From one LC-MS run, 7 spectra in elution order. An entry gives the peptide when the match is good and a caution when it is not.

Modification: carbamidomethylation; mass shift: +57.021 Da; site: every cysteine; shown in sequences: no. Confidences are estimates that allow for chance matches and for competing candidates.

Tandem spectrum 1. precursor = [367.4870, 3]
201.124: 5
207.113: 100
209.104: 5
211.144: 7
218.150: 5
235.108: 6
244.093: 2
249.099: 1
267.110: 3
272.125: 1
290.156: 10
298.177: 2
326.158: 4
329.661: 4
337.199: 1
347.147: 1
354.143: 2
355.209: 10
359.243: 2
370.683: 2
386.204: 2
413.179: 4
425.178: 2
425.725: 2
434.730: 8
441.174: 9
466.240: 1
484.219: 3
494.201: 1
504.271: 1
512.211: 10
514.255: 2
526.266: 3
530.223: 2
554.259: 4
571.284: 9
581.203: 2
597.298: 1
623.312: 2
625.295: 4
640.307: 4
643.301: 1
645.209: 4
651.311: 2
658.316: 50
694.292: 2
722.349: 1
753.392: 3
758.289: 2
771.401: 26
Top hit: SVAMCEM[Oxidation]EK - uncertain; else SVAM[Oxidation]CEMEK - outside chance
Identified fragments, assuming the first: no assignments
Probably co-isolated: SFPLSSEHAK [z=3] - y2 = 218.150, b2 = 235.108, y3 = 355.209, y5 = 571.284, y6 = 658.316, y7 = 771.401

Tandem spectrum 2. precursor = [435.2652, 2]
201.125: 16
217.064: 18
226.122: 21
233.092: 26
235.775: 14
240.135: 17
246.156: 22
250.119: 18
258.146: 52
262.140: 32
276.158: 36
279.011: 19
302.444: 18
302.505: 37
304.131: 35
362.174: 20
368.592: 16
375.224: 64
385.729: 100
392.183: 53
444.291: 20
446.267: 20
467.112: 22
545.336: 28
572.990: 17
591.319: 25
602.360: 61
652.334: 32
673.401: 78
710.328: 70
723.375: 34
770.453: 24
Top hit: VPAGVSLAR - favoured; else VPAGLEKR - outside chance
Identified fragments, assuming the first: y8^2 = 385.729, y7 = 673.401, y6 = 602.360, y5 = 545.336, y8 = 770.453, y2 = 246.156, y4 = 446.267

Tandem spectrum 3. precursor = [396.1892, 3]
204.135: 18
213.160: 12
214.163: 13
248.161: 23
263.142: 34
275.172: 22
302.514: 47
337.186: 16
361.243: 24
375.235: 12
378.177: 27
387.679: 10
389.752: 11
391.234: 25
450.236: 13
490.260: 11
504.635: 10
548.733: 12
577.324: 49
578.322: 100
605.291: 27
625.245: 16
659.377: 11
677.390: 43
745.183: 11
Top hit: not identified

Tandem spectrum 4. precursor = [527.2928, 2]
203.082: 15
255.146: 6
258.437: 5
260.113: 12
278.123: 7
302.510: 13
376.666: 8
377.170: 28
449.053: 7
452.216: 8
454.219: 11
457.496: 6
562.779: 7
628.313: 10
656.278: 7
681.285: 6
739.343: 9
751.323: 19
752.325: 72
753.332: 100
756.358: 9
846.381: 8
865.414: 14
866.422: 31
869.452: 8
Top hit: LAIQFGNYK - probable
PTMs: none | From protein: Biglycan (BGN, P21810) | Residues the ladder does not order: L1-A2, F5-K9
Identified fragments: y5 = 628.313, y6-17 = 739.343, y6 = 756.358, y7 = 869.452

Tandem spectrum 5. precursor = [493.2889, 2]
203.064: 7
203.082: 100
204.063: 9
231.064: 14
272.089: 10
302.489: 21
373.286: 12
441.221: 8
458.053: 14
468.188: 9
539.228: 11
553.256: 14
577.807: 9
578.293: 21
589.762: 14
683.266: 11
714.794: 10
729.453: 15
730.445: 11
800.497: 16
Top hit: NAAGALDLLK - probable
PTMs: none | From protein: Transcription elongation factor A protein 1 (TCEA1, P23193) | Residues the ladder does not order: N1-A2, G4-D7, L8-K10
Identified fragments: y8 = 800.497, y7 = 729.453, y3 = 373.286

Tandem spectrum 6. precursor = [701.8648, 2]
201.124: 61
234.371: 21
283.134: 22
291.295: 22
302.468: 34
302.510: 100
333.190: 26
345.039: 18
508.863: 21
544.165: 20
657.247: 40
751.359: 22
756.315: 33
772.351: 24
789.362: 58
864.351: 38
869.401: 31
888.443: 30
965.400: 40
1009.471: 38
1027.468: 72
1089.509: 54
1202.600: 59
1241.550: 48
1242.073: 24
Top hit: TVLSNVQEELDR - probable
PTMs: none | From protein: Cytoplasmic dynein 1 light intermediate chain 2 (DYNC1LI2, O43237) | Residues the ladder does not order: T1-V2, S4-N5, Q7-R12
Identified fragments: b2 = 201.124, y10 = 1202.600, y6 = 789.362, y9 = 1089.509, y7 = 888.443, y6-17 = 772.351

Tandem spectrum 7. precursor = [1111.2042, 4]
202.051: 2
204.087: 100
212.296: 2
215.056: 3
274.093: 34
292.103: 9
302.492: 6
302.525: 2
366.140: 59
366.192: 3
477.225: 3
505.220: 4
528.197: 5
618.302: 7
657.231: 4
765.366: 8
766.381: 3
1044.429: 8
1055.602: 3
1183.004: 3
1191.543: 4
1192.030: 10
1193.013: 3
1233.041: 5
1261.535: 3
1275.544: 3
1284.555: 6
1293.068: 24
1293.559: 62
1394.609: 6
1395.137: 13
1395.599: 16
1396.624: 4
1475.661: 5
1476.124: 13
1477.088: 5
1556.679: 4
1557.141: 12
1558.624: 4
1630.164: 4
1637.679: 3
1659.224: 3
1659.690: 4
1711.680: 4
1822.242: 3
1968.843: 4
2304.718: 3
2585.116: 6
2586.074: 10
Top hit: not identified

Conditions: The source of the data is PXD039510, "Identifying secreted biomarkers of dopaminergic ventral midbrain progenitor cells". The sample is from Homo sapiens. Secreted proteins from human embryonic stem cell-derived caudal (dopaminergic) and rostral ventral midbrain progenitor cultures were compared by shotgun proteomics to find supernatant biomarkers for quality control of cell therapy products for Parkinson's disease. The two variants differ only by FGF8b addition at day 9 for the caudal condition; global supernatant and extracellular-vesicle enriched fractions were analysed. Recorded for this sample: method: label-free LC-MS/MS, Q Exactive HF-X. Cleavage enzyme: trypsin. Fragmentation method: HCD.